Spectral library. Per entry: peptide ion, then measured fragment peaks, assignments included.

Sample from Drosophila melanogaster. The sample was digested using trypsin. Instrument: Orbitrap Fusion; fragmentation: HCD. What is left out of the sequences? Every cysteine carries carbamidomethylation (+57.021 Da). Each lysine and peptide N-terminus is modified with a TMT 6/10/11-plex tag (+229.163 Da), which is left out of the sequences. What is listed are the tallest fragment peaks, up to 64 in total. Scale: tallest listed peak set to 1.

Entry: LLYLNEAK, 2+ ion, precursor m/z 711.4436
110.071  0.167
120.081  0.139
136.075  0.144 "Imm-Y"
147.076  0.040
159.091  0.042
171.076  0.051
173.149  0.043
183.112  0.041
185.128  0.034
187.108  0.032
201.123  0.044
220.764  0.032
227.961  0.202
230.170  1.000 "cleaved tag"
233.164  0.032
237.168  0.036
270.145  0.160
276.664  0.031
315.259  0.148 "a1"
336.200  0.031
343.253  0.267 "b1"
359.212  0.048
365.238  0.079
376.275  0.276 "y1"
393.233  0.250
428.214  0.038 "internal-LNEA"
428.343  0.045 "a2"
447.313  0.075 "y2"
456.337  0.188 "b2"
472.297  0.072
473.328  0.534
482.270  0.043
543.334  0.240
551.320  0.047
560.360  0.039
579.315  0.159
586.414  0.065
591.407  0.043 "a3"
596.340  0.088
619.401  0.153 "b3"
653.069  0.034
671.393  0.181
679.376  0.062
690.397  0.154 "y4"
702.930  0.037 "precursor-NH3^2"
707.369  0.251
708.374  0.311
732.486  0.055 "b4"
733.479  0.059
799.452  0.084
803.483  0.083 "y5"
820.453  0.035
821.458  0.043
846.534  0.036 "b5"
889.447  0.050
913.492  0.060
966.545  0.125 "y6"
975.573  0.081 "b6"
1027.527  0.041
1079.627  0.101 "y7"
1192.708  0.036
1263.749  0.081
1264.746  0.127
1267.757  0.068
Certainty: 0.99

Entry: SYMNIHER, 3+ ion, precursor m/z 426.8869
110.071  0.552 "Imm-H"
112.087  0.048 "Imm-R-NH3"
116.070  0.059
136.075  0.228 "Imm-Y"
158.092  0.061 "y1-NH3"
166.061  0.028
173.149  0.039
175.119  0.348 "y1"
186.153  0.085
188.159  0.034
214.155  0.032
221.113  0.110 "y3^2"
227.963  0.028
230.170  0.493 "cleaved tag"
239.113  0.029 "internal-HE-CO"
248.180  0.039
249.098  0.029 "internal-HE-H2O"
251.149  0.037 "internal-IH"
267.108  0.085 "internal-HE"
286.151  0.033 "y2-H2O"
287.134  0.047 "y2-NH3"
289.207  0.046 "a1"
304.161  0.201 "y2"
315.259  0.056
317.201  0.286 "b1"
331.218  0.038
343.253  0.076
359.212  0.052
361.264  0.039
363.225  0.036
364.224  0.051
376.275  0.171
406.183  0.049
424.193  0.054 "y3-NH3"
434.260  0.031
441.220  0.293 "y3"
448.314  0.032
449.313  0.040
451.205  0.039
452.270  0.193 "a2"
462.255  0.058 "b2-H2O"
473.299  0.040
476.309  0.071
480.265  0.549 "b2"
509.331  0.089
510.330  0.278
523.309  0.033
544.336  0.030
554.304  0.065 "y4"
564.288  0.056
583.312  0.076 "a3"
611.306  0.231 "b3"
622.413  0.031
623.415  0.142
668.345  0.071 "y5"
680.435  0.066
694.451  0.037
695.445  0.067
696.461  0.326
697.356  0.068 "a4"
697.464  0.955
698.456  1.000
725.348  0.179 "b4"
726.333  0.045
Certainty: 0.99

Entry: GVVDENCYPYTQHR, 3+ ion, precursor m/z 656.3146
110.071  0.159 "Imm-H"
116.016  0.073
132.077  0.057
132.497  0.047
133.043  0.285 "Imm-C(cam)"
136.075  0.773 "Imm-Y"
144.778  0.046
154.870  0.044
175.119  0.247 "y1"
184.071  0.082
193.183  0.049
199.569  0.045
201.200  0.048
227.959  0.200
229.166  0.089
230.170  0.226 "cleaved tag"
231.245  0.046
233.128  0.094 "internal-YP-CO"
245.076  0.055 "internal-DE"
252.145  0.067
260.622  0.044
261.123  0.073 "internal-YP"
295.151  0.126 "y2-NH3"
295.646  0.049
296.016  0.046
312.177  0.058 "y2"
315.259  0.059
342.700  0.059
343.254  0.046
352.675  0.049 "y5^2"
358.264  0.081 "a2"
376.275  0.116
386.259  0.321 "b2"
401.203  0.098 "y6^2"
438.282  0.061
472.325  0.885
485.327  0.312 "b3"
490.228  0.056 "internal-PYTQ"
490.702  0.043
502.238  0.064
541.283  0.148 "y4"
559.358  0.111
562.339  0.105
600.355  0.665 "b4"
627.739  0.054
628.476  0.059
677.365  0.091
701.403  0.099 "a5"
704.346  0.189 "y5"
729.396  0.379 "b5"
784.373  0.176 "y6-NH3"
801.399  1.000 "y6"
815.446  0.061 "a6"
843.441  0.436 "b6"
912.464  0.132
964.460  0.114 "y7"
975.477  0.141 "a7"
1003.471  0.071 "b7"
1419.337  0.061
1485.460  0.050
1491.650  0.056
1603.973  0.052
1822.837  0.058
Certainty: 0.99